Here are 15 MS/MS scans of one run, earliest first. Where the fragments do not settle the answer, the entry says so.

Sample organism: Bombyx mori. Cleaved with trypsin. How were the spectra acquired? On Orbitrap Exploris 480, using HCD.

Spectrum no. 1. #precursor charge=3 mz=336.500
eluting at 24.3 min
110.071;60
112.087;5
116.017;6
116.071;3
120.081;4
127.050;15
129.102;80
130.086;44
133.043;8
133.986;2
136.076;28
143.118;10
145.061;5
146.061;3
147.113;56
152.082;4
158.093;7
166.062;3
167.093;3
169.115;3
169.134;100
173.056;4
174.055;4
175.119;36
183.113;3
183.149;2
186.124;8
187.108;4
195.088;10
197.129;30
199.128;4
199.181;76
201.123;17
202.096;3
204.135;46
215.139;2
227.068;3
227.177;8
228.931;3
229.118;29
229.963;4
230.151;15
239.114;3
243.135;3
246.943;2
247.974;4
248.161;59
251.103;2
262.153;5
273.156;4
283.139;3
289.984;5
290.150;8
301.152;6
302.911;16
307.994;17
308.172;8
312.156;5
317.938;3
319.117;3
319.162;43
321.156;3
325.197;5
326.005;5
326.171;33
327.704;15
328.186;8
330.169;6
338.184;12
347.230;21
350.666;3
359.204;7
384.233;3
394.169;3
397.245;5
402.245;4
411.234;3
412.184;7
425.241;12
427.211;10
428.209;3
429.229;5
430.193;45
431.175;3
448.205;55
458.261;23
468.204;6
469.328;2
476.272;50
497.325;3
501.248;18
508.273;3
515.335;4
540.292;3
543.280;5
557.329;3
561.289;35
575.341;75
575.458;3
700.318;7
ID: HGIC(+57.02)LHDR - fairly high, 90%
Calculated mass: 1006.4767 Da | Share of listed intensity explained: 12% | Bond coverage: 6 of 7 | Source protein: NTR domain-containing protein (A0A8R2C929) | Location: 167-174
Explained peaks:
imm H 110.071
imm R-17 112.087
imm C(cam) 133.043
y1-17 158.093
a2 167.093
y1 175.119
b2 195.088
y2 290.150
b3 308.172
y5^2+ 350.666
y3 427.211
b4 468.204
y4 540.292
y5 700.318

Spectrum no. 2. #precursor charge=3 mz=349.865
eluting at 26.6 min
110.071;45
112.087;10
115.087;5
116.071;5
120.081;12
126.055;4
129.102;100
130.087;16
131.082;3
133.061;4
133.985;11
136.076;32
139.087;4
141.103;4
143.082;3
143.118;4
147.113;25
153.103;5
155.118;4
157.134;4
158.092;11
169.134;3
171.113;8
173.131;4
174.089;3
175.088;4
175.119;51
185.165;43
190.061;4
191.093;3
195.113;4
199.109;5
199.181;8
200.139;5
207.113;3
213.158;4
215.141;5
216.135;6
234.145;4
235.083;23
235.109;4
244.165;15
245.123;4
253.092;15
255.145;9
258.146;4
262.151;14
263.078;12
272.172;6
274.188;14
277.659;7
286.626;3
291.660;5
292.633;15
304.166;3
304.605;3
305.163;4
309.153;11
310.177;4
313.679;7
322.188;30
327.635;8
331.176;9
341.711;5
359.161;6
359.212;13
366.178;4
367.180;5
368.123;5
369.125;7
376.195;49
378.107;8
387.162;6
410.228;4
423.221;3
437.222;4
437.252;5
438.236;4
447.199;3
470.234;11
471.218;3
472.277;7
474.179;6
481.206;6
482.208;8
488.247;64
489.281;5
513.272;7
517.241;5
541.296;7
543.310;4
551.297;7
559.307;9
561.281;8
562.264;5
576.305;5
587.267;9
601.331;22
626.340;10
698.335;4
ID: KTIESINSR - high, 99%
Calculated mass: 1046.5720 Da | Share of listed intensity explained: 16% | Bond coverage: 5 of 8 | Source protein: Large ribosomal subunit protein eL30 (RpL30, Q5UAQ8) | Location: 9-17
Explained peaks:
imm R-17 112.087
y1-17 158.092
y1 175.119
y2-17 245.123
y2 262.151
y3 376.195
b4 472.277
y4 489.281
b5-18 541.296
b5 559.307
y5 576.305

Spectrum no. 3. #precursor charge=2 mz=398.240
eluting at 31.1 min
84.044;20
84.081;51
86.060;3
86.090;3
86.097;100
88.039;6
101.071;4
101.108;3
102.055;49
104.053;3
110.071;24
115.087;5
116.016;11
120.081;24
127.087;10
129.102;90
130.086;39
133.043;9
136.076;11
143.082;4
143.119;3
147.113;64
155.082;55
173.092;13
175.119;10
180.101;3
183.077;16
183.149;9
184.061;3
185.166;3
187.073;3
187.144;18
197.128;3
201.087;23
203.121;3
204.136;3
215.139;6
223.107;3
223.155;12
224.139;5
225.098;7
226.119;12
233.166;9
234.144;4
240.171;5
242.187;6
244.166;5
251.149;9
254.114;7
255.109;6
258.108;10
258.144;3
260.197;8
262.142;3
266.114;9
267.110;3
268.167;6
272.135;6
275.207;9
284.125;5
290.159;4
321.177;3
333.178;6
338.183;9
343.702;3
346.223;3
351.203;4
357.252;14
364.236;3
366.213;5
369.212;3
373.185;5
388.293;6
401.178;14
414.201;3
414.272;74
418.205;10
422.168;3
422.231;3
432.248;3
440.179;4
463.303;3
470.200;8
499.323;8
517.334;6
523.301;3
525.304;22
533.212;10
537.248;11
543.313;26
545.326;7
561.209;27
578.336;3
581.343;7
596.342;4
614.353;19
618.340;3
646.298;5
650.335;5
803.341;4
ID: HILVADK - high, 98%
Calculated mass: 794.4650 Da | Share of listed intensity explained: 35% | Bond coverage: 5 of 6 | Source protein: tRNA (guanine-N(7)-)-methyltransferase non-catalytic subunit wuho (101742388, A0A8R1WLZ2) | Location: 95-101
Explained peaks:
imm K-17 84.081
imm L/I 86.097
imm D 88.039
imm K 101.108
imm H 110.071
y1-18 129.102
y1-17 130.086
y1 147.113
a2 223.155
b2 251.149
y2 262.142
y3 333.178
b3-18 346.223
b3 364.236
y4 432.248
b4 463.303
y5 545.326
Looks chimeric with: DREC(+57.02)IELKK [z=3] - b2 272.135, y2 275.207, y3 388.293, b3 401.178, y4 517.334, b4 561.209, b6 803.341

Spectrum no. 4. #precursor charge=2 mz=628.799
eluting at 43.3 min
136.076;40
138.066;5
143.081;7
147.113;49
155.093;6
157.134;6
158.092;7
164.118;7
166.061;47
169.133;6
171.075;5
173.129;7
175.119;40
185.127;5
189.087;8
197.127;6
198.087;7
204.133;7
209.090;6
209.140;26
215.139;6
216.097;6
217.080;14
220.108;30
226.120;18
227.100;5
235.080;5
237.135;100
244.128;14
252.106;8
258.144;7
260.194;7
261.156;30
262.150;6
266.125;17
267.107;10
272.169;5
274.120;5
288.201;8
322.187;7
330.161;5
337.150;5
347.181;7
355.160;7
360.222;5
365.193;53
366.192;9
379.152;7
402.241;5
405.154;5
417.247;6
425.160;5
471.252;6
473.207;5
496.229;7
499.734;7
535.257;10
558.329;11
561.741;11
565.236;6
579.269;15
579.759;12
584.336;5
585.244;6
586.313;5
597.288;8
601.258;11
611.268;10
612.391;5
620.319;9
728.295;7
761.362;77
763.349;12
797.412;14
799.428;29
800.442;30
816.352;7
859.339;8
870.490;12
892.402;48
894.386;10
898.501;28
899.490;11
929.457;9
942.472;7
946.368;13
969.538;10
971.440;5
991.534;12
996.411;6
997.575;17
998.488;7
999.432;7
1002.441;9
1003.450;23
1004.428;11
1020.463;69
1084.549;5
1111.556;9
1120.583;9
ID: VHQMPELC(+57.02)SR - high, 99%
Calculated mass: 1255.5802 Da | Share of listed intensity explained: 34% | Bond coverage: 6 of 9 | Source protein: Eukaryotic translation initiation factor 3 subunit K (Q1HPS4) | Location: 123-132
Explained peaks:
y1-17 158.092
y1 175.119
a2 209.140
b2 237.135
y2 262.150
b3-18 347.181
b3 365.193
y3-17 405.154
b4 496.229
y9^2+ 579.269
y6 761.362
y7 892.402
y8-18 1002.441
y8 1020.463

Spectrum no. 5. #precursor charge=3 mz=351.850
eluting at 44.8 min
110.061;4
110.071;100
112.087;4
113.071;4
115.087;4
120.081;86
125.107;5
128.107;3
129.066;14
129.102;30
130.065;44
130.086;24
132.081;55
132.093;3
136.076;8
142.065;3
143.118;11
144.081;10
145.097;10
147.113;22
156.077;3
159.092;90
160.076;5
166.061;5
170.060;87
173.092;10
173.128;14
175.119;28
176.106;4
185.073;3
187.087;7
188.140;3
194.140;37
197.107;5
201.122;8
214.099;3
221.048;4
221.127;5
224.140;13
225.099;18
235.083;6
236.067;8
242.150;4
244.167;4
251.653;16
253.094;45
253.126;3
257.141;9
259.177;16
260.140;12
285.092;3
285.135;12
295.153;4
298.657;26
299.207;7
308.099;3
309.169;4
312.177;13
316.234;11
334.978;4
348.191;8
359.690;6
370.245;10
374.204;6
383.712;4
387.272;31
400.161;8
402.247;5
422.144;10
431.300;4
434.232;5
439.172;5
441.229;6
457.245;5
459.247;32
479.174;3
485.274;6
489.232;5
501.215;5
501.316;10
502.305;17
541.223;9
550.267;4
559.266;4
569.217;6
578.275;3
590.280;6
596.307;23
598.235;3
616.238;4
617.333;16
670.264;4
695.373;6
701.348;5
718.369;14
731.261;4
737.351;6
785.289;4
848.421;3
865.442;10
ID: WTAVHFHR - high, 99%
Calculated mass: 1052.5304 Da | Share of listed intensity explained: 33% | Bond coverage: 7 of 7 | Source protein: calcium/calmodulin-dependent protein kinase (CaMKII, D6RVR8) | Location: 502-509
Explained peaks:
imm H 110.071
imm R-17 112.087
imm F 120.081
imm W 159.092
y1 175.119
a2 260.140
y2-17 295.153
y4^2+ 298.657
y2 312.177
y5^2+ 348.191
y6^2+ 383.712
y7^2+ 434.232
y3 459.247
y4 596.307
y5 695.373

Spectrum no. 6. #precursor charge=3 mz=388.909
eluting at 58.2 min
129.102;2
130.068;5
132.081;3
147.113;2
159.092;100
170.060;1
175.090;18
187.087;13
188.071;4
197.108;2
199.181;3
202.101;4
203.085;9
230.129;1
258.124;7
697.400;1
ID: LLLQVQHVSK - low, 40%; else LILQVQHVSK - very low, 20%; else none of these - low, 40%
Explained peaks (top candidate):
y1-18 129.102
y1 147.113
a2 199.181
y6 697.400

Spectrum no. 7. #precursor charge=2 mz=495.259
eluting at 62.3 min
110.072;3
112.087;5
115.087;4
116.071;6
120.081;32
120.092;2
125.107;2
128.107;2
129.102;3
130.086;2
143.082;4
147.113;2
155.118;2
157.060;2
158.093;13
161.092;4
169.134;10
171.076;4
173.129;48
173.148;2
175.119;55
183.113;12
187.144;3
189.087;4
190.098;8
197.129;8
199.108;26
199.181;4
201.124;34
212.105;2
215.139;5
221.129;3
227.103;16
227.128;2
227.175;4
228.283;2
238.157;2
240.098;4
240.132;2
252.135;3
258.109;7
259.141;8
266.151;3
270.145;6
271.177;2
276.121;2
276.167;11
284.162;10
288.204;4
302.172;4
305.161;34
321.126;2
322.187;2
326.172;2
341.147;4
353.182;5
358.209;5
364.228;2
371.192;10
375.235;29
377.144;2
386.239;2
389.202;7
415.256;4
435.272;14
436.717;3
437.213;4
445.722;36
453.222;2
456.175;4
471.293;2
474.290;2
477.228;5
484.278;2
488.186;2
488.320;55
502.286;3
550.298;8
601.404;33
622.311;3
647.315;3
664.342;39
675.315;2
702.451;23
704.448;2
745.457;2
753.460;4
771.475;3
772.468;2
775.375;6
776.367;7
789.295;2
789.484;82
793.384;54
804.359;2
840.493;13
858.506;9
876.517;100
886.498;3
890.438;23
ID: VPENDFLR - fairly high, 90%
Calculated mass: 988.4978 Da | Share of listed intensity explained: 31% | Bond coverage: 7 of 7 | Source protein: TROVE domain-containing protein (A0A8R1WIG7) | Location: 173-180
Explained peaks:
imm R-17 112.087
imm F 120.081
y1-17 158.093
a2 169.134
y1 175.119
b2 197.129
y2-17 271.177
y2 288.204
b3 326.172
PEN internal 341.147
NDF internal 377.144
y3 435.272
y7-18^2+ 436.717
y7-17^2+ 437.213
y7^2+ 445.722
PEND internal 456.175
y4 550.298
y5-17 647.315
y5 664.342
y6-18 775.375
y6 793.384
y7 890.438
Looks chimeric with: ISSTLIVTR [z=2] - b2 201.124, y2 276.167, y3 375.235, b4 389.202, y4 488.320, b5 502.286, y5 601.404, y6 702.451, y7 789.484, y8 876.517

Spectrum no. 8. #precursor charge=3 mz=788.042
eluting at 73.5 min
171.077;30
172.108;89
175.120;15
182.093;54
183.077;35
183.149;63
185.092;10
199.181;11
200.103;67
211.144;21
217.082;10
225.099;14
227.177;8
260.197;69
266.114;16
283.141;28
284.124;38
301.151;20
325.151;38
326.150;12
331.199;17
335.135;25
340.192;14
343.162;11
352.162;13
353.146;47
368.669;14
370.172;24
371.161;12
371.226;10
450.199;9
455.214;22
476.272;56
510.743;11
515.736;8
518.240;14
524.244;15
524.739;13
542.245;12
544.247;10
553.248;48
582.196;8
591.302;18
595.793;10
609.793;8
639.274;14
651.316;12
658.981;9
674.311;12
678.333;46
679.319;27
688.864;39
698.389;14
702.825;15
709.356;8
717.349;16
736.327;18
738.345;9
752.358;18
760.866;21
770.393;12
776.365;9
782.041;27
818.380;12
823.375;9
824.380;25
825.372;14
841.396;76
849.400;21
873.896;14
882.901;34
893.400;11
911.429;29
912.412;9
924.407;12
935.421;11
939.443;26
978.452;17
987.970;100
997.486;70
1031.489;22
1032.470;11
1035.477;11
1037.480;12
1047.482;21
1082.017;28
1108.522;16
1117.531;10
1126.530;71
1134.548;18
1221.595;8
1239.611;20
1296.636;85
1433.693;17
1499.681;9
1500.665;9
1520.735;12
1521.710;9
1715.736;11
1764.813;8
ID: QATSPIEDSHGIEGVYSDSEIK - high, 99%
Calculated mass: 2361.0972 Da | Share of listed intensity explained: 68% | Bond coverage: 18 of 21
Explained peaks:
a2 172.108
b2-18 182.093
b2-17 183.077
PI-28 internal 183.149
SP internal 185.092
b2 200.103
PI internal 211.144
SE internal 217.082
SH internal 225.099
y2 260.197
b3-18 283.141
b3-17 284.124
b3 301.151
b4-18 370.172
b4-17 371.161
y3-18 371.226
PIED internal 455.214
y4 476.272
b10-18^2+ 524.739
PIEDS internal 542.245
b11-18^2+ 553.248
y5 591.302
b12-18^2+ 609.793
b13-18^2+ 674.311
y6 678.333
b14-18^2+ 702.825
b7-18 709.356
y13^2+ 717.349
b15-18^2+ 752.358
y14^2+ 760.866
precursor-18^3+ 782.041
y15^2+ 818.380
b8-18 824.380
b8-17 825.372
y7 841.396
y16-18^2+ 873.896
y16^2+ 882.901
b18-17^2+ 935.421
y17^2+ 939.443
y18^2+ 987.970
y9 997.486
y19^2+ 1031.489
y20^2+ 1082.017
y21^2+ 1117.531
y10 1126.530
y11-18 1221.595
y11 1239.611
y12 1296.636
y13 1433.693
y14 1520.735
b15 1521.710

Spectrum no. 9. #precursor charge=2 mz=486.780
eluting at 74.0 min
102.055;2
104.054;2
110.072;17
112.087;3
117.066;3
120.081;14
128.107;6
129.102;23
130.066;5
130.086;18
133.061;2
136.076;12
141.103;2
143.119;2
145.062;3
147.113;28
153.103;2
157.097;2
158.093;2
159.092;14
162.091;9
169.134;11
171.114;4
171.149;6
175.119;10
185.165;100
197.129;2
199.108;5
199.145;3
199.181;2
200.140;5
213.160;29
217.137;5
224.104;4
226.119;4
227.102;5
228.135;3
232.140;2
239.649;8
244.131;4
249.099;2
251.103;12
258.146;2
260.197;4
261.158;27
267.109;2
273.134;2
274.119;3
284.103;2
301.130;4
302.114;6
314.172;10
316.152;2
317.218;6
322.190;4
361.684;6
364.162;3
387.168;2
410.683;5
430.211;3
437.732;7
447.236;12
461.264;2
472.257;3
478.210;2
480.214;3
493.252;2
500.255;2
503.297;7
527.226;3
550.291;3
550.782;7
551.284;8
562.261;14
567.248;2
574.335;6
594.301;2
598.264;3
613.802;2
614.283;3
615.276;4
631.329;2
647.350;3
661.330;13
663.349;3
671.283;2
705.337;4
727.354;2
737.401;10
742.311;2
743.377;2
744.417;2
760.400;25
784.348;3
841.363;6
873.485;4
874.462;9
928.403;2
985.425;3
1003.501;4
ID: VIVVDWNK - high, 99%
Calculated mass: 971.5440 Da | Share of listed intensity explained: 51% | Bond coverage: 7 of 7
Explained peaks:
y1-18 129.102
y1-17 130.086
y1 147.113
imm W 159.092
VV-28 internal 171.149
a2 185.165
VV internal 199.145
b2 213.160
y2-17 244.131
y2 261.158
WN-28 internal 273.134
DW-28 internal 274.119
WN internal 301.130
DW internal 302.114
VVD internal 314.172
y3-17 430.211
y3 447.236
VVDW internal 500.255
y4 562.261
y5 661.330
y6-17 743.377
y6 760.400
y7 873.485
Looks chimeric with: VIGSPEHYAWGIK [z=3] - y2 260.197, y3 317.218, y4 503.297, y5 574.335, y6 737.401, y7 874.462, y8 1003.501

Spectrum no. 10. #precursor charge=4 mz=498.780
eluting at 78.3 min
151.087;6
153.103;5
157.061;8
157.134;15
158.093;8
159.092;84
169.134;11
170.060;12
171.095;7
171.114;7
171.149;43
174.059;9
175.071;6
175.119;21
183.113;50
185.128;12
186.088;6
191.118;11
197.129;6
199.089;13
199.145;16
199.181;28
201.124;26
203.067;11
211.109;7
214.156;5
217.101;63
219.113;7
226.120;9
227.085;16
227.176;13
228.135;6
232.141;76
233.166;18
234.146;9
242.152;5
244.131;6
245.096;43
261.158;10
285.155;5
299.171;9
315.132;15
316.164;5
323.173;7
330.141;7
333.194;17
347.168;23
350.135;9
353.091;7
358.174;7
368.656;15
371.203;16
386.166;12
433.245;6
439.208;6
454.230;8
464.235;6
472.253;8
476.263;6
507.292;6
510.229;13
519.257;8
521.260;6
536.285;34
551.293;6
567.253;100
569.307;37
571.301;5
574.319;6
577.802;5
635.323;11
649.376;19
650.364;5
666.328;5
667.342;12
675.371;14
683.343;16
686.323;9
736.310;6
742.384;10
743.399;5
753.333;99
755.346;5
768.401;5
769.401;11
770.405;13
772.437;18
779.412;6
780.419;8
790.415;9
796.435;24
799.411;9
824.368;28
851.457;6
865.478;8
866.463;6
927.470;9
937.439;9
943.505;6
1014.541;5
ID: VVDKTPPQLAFLNPTHSK - fairly high, 90%
Calculated mass: 1991.0840 Da | Share of listed intensity explained: 14% | Bond coverage: 10 of 17 | Source protein: UDP-galactose 4-epimerase (692916, Q2F5U7) | Location: 41-58
Explained peaks:
a2 171.149
b2 199.145
y2 234.146
y5^2+ 285.155
y3 371.203
b8^2+ 433.245
y4 472.253
y5-18 551.293
y5 569.307
y6-17 666.328
y6 683.343
y7-17 779.412
y7 796.435
b8 865.478
y8 943.505
y9 1014.541

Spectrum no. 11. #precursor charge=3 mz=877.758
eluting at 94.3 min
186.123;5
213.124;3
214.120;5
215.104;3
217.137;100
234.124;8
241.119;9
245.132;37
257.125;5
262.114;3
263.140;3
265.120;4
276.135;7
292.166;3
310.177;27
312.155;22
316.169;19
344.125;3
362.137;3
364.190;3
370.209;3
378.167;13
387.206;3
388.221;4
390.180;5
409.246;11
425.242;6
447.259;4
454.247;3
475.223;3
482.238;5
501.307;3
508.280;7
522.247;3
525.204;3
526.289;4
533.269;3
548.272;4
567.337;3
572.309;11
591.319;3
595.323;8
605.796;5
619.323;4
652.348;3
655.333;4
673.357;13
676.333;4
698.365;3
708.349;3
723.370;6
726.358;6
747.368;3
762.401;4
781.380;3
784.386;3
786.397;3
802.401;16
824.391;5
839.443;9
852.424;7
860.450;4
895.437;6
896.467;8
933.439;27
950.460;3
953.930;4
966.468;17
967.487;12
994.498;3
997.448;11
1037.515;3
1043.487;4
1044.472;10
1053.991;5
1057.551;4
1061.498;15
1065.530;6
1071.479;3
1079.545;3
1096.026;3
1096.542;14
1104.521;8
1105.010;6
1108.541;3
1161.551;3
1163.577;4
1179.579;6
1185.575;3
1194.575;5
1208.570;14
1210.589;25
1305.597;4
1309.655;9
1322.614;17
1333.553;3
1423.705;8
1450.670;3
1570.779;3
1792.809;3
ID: MLAATTHLGAENVNFQMETYVYK - high, 99%
Calculated mass: 2630.2509 Da | Share of listed intensity explained: 61% | Bond coverage: 17 of 22
Explained peaks:
NV-28 internal 186.123
NV internal 214.120
a2 217.137
b2 245.132
YV internal 263.140
TY internal 265.120
FQ internal 276.135
y2-18 292.166
y2 310.177
b3 316.169
MET internal 362.137
TYV internal 364.190
b4 387.206
NFQ internal 390.180
y3 409.246
y8-18^2+ 522.247
METY internal 525.204
y4 572.309
b12^2+ 605.796
b13^2+ 655.333
y5 673.357
a7 698.365
b7-18 708.349
b7 726.358
y6-18 784.386
y6 802.401
b8 839.443
b9 896.467
y7 933.439
y8-18 1043.487
y8-17 1044.472
y8 1061.498
b11 1096.542
b21^2+ 1161.551
y9 1208.570
b12 1210.589
y10-17 1305.597
b13 1309.655
y10 1322.614
b14 1423.705
b15 1570.779
y15 1792.809

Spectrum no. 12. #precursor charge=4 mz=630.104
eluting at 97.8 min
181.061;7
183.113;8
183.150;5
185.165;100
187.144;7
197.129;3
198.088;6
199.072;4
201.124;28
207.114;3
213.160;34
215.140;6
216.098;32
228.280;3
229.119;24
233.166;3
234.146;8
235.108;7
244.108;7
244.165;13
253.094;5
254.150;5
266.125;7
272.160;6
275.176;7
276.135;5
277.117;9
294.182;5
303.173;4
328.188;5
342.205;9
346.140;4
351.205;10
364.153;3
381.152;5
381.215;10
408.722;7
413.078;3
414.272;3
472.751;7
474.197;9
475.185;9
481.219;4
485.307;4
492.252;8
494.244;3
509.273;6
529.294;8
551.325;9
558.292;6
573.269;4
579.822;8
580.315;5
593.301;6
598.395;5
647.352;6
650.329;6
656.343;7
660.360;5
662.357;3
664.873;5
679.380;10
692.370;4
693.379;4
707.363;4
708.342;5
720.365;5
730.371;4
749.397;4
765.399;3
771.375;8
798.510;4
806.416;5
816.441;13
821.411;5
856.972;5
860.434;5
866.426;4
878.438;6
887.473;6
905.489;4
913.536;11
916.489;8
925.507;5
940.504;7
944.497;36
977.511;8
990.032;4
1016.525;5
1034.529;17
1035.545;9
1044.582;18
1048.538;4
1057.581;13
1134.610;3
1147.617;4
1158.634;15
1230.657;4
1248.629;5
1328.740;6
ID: LVEVVGAHDLGVGITLGAHQSIGFK - high, 99%
Calculated mass: 2516.3751 Da | Share of listed intensity explained: 42% | Bond coverage: 14 of 24 | Source protein: Very long-chain specific acyl-CoA dehydrogenase, mitochondrial (A0A8R2LU12) | Location: 137-161
Explained peaks:
a2 185.165
b2 213.160
GIT-18 internal 254.150
GAH internal 266.125
GIT internal 272.160
y2 294.182
VEV internal 328.188
b3 342.205
y3 351.205
GAHD internal 381.152
y7^2+ 408.722
y9^2+ 472.751
y10^2+ 529.294
y5 551.325
y11^2+ 579.822
y6-17 662.357
y13^2+ 664.873
y6 679.380
y7 816.441
y17^2+ 856.972
y8 887.473
y18-18^2+ 916.489
y18^2+ 925.507
y9 944.497
y10 1057.581
y11 1158.634
y13 1328.740

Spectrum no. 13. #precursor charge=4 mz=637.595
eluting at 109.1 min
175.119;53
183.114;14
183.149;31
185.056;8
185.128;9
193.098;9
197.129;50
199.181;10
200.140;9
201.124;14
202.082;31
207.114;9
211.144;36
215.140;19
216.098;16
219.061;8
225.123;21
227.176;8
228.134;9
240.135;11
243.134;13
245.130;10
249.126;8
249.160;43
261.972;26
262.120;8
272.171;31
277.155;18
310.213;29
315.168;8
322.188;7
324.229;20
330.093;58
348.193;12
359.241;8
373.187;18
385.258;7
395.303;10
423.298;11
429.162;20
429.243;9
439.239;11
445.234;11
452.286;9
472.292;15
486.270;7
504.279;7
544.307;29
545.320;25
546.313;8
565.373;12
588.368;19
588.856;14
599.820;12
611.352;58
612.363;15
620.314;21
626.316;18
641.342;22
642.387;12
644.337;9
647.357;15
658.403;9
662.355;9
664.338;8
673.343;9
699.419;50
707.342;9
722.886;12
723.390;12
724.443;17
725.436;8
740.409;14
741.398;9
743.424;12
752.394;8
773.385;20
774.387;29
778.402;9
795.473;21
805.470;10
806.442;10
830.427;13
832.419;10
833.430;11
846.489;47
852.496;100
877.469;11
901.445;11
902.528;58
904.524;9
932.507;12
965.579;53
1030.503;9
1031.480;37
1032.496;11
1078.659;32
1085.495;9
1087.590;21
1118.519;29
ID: YIAINSLLSQVEEPLHVHTIDR - high, 99%
Calculated mass: 2546.3493 Da | Share of listed intensity explained: 18% | Bond coverage: 12 of 21 | Source protein: DICER-2 (Dicer-2, D7UT11) | Location: 1057-1078
Explained peaks:
y1 175.119
a2 249.160
b2 277.155
b3 348.193
y7^2+ 439.239
y4-18 486.270
y4 504.279
y9^2+ 544.307
y10-18^2+ 599.820
y5 641.342
b6-18 644.337
b6 662.355
y11-18^2+ 664.338
y11^2+ 673.343
y12^2+ 722.886
y6-17 723.390
y6 740.409
y13-17^2+ 778.402
y14^2+ 830.427
y7 877.469
y9 1087.590
Looks chimeric with: VPLLGALPLEPR [z=2] - b2 197.129, y2 272.171, b3 310.213, b4 423.298, y5 611.352, y6 724.443, y7 795.473, y8 852.496, y9 965.579

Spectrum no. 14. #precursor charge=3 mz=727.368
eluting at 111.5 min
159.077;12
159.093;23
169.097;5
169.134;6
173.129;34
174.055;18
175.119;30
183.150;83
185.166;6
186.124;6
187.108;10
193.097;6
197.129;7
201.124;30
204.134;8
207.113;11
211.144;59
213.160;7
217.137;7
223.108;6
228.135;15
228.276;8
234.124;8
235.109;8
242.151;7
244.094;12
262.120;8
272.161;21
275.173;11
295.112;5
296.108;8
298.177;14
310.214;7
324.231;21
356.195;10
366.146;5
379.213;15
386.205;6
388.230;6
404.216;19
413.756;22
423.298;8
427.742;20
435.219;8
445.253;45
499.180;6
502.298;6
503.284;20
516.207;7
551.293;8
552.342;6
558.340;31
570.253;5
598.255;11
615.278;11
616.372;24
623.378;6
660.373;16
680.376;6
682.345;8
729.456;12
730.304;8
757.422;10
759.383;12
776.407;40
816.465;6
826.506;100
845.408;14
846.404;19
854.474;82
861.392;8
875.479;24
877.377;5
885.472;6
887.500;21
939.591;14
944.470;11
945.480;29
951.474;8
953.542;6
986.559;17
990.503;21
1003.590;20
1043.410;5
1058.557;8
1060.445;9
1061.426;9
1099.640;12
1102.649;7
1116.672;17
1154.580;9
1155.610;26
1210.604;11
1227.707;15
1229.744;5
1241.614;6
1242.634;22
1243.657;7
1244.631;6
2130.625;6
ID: SANENVDFNSYLPLIVEAGK - high, 99%
Calculated mass: 2179.0797 Da | Share of listed intensity explained: 26% | Bond coverage: 14 of 19 | Source protein: Vanin C-terminal domain-containing protein (A0A8R2M9T4) | Location: 29-48
Explained peaks:
b2 159.077
y2-18 186.124
y2-17 187.108
y2 204.134
y3 275.173
LPL internal 324.231
y4-18 386.205
y4 404.216
y8^2+ 413.756
PLIV internal 423.298
b5-17 499.180
y5 503.284
b5 516.207
PLIVE internal 552.342
b6-17 598.255
b6 615.278
y6 616.372
PLIVEA internal 623.378
y7 729.456
b7 730.304
y8 826.506
b8 877.377
y9 939.591
y17-18^2+ 945.480
b10-18 1060.445
b10-17 1061.426
y10 1102.649
Looks chimeric with: IKPEDIPPLLLVPPPSLSTR [z=3] - y1 175.119, y6 660.373, y7 757.422, y8 854.474, y9 953.542, b9 1003.590, b10 1116.672

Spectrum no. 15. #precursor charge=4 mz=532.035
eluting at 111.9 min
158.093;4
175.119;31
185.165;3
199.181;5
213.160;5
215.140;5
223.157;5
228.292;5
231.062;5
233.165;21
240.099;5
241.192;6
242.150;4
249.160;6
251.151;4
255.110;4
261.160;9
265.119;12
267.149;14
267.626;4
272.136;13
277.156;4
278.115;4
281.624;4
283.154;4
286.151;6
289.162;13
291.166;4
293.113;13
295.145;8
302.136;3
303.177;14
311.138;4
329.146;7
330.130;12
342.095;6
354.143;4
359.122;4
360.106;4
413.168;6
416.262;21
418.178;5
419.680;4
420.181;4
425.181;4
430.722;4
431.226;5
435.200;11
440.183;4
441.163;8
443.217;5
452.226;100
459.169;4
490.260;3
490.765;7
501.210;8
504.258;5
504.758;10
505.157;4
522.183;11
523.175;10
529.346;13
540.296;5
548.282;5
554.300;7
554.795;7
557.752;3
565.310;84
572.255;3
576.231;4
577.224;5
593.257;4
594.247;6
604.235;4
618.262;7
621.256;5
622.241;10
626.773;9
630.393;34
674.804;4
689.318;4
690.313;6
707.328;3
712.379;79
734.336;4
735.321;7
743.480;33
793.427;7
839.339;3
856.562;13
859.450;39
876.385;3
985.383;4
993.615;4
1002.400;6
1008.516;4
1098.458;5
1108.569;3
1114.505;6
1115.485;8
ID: QQDAHEFYLHLLTLLQR - high, 99%
Calculated mass: 2124.1116 Da | Share of listed intensity explained: 25% | Bond coverage: 8 of 16 | Source protein: Ubiquitin carboxyl-terminal hydrolase (A0A8R2AHL9) | Location: 420-436
Explained peaks:
y1-17 158.093
y1 175.119
b2-17 240.099
b5-18^2+ 281.624
y2-17 286.151
y2 303.177
b3-18 354.143
y3 416.262
b7-18^2+ 419.680
b7-18^2+ M+1 420.181
b4-18 425.181
EFY internal 440.183
b8-18^2+ 501.210
y4 529.346
b9-18^2+ 557.752
b10-17^2+ 626.773
y5 630.393
y6 743.480
b7-17 839.339
y7 856.562
y8 993.615
b8-17 1002.400
b9-18 1114.505
b9-17 1115.485
Looks chimeric with: YENDVLFFIYNR [z=3] - y2 289.162, b2 293.113, y3 452.226, b4 522.183, y4 565.310, b5 621.256, y5 712.379, b6 734.336, y6 859.450